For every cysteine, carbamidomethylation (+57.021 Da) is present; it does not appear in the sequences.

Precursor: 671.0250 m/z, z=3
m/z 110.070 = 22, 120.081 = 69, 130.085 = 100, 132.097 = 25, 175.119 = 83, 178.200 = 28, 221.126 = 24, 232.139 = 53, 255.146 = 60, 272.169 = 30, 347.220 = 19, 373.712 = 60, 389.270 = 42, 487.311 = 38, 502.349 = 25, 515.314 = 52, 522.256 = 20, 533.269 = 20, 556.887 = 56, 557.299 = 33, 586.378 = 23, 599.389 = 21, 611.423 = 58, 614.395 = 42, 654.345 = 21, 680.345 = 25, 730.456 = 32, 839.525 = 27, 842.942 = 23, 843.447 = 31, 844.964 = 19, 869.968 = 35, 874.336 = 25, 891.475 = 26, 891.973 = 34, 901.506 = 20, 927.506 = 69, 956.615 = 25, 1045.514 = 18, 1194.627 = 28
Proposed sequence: (me2)-EDFQRIPELAINPLGDR 0.35
Interpreted peaks: y1 at 175.119, y5 at 557.299, y11 at 1194.627, y15^2 at 869.968, y16^2 at 927.506, b8^2 at 522.256, a1 at 130.085, F immonium at 120.081

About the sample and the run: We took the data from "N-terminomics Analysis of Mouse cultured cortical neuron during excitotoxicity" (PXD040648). The origin of the sample is Mus musculus. Sample conditions: strain: C57BL/6; material: primary cortical neurons (embryonic, 7 days in vitro); medium: neurobasal medium with B27; extract: N-terminal peptide enrichment (TAILS); fraction: fraction 2. The enzyme used for digestion was trypsin. Instrument: LTQ Orbitrap (fragmentation by HCD).